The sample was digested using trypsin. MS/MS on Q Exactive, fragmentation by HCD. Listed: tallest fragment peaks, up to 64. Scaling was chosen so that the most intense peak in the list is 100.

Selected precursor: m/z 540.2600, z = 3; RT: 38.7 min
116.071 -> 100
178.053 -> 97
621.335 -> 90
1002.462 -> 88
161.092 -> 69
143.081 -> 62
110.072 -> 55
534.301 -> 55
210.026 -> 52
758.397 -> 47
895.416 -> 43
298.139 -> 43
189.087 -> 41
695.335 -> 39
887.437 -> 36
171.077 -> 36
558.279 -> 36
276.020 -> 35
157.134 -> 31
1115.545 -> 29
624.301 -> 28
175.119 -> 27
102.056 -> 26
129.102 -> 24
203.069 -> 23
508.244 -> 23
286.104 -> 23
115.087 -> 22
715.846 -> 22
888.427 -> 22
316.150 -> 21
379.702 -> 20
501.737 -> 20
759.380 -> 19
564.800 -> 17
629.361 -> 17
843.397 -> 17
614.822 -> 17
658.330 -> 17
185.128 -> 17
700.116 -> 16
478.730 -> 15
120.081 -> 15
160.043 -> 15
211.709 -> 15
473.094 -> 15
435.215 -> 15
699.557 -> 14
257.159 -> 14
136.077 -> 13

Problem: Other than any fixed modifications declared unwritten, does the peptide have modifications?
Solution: None to report.

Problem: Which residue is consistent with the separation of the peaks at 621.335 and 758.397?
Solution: That is a gap of 137.062, so it matches histidine (H) (residue mass 137.059).

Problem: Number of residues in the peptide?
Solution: The peptide has 14 residues.

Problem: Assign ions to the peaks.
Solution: 102.06 [immonium E], 110.07 [immonium H], 136.08 [immonium Y], 161.09 [a2], 171.08 [b2-18], 175.12 [y1], 189.09 [b2], 286.10 [b3-18], 298.14 [int(DSL-18)], 316.15 [int(DSL)], 379.70 [y6^2+], 435.22 [y7-18^2+], 501.74 [y8^2+], 534.30 [y4], 558.28 [y9^2+], 614.82 [y10^2+], 621.34 [y5], 658.33 [y11^2+], 715.85 [y12^2+], 758.40 [y6], 887.44 [y7], 1002.46 [y8], 1115.55 [y9]

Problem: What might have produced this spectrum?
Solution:
#1 STDSLIDEHSPVYR (confidence 99%)